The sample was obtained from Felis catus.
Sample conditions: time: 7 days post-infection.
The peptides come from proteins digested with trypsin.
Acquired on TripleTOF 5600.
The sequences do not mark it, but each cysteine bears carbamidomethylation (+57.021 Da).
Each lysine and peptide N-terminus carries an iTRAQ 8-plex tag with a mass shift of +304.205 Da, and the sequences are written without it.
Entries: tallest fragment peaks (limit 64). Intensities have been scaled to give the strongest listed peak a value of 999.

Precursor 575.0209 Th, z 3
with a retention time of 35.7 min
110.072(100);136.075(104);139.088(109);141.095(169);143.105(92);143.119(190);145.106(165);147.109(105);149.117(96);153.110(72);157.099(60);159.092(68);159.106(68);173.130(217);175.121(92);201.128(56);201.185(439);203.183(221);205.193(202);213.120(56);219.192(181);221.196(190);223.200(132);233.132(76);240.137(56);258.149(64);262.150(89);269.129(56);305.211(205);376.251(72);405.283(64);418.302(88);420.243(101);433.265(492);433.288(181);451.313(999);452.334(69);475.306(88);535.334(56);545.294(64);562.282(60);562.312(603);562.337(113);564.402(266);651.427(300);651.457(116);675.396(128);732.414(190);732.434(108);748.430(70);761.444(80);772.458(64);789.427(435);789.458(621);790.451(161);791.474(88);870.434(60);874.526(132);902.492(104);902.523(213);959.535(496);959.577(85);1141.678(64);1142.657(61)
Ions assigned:
- 305.211: tag ion
- 405.283: a1
- 433.265: b1
- 451.313: y1
- 545.294: b2-NH3
- 562.312: b2
- 564.402: y2
- 651.427: y3
- 675.396: b3
- 732.414: b4
- 761.444: a5
- 789.427: b5
- 874.526: a6
- 902.523: b6
- 959.535: b7
- 1142.657: b9-NH3
Matches: {"QELGGLGISIK": "firm"}
Molecular formula: C63[13C]14H135N19[15N]2O22
Calculated monoisotopic mass: 1722.0501 Da
Precursor mass error: -5.3 ppm
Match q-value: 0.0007
Organism: Felis catus
Observed mass: 1722.041 Da
Stretches of unproven order: none